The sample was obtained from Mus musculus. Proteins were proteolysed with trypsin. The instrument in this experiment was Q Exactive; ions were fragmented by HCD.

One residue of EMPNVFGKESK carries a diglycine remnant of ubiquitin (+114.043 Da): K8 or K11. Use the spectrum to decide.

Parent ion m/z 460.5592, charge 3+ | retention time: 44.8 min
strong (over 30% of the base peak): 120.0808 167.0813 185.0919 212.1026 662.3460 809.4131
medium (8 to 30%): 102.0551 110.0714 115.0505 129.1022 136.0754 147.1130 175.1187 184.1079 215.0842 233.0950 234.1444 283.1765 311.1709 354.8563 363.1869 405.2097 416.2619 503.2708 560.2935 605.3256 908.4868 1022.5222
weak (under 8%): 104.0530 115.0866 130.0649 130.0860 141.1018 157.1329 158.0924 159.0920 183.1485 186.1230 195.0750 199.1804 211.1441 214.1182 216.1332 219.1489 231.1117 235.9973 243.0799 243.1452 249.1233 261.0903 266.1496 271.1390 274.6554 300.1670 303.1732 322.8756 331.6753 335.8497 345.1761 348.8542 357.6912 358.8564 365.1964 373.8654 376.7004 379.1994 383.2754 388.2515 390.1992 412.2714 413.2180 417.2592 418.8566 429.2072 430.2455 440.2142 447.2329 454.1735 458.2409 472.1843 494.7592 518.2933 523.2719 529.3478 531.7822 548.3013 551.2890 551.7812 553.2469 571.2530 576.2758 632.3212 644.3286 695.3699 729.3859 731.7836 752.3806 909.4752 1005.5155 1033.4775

Evidence: y1 at 147.1130, y2 at 234.1444 and y3 at 363.1869. Fits K8. Does not fit K11. Result: site K8, EMPNVFGK[GG]ESK.

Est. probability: 99%
Assigned peaks:
  102.0551 a1
  104.0530 imm M
  120.0808 imm F
  129.1022 y1-H2O
  130.0860 y1-NH3
  147.1130 y1
  216.1332 y2-H2O
  233.0950 a2
  234.1444 y2
  243.0799 b2-H2O
  261.0903 b2
  311.1709 int(PNV)
  331.6753 y5²⁺
  345.1761 y3-H2O
  363.1869 y3
  373.8654 y9³⁺
  405.2097 y6²⁺
  429.2072 int(GK[GG]E)
  447.2329 int(FGK[GG])
  454.1735 b4-H2O
  458.2409 int(PNVF)
  472.1843 b4
  551.2890 y9-H2O²⁺
  551.7812 y9-NH3²⁺
  553.2469 b5-H2O
  560.2935 y9²⁺
  571.2530 b5
  576.2758 int(FGK[GG]E)
  605.3256 y4
  644.3286 y5-H2O
  662.3460 y5
  809.4131 y6
  908.4868 y7
  1022.5222 y8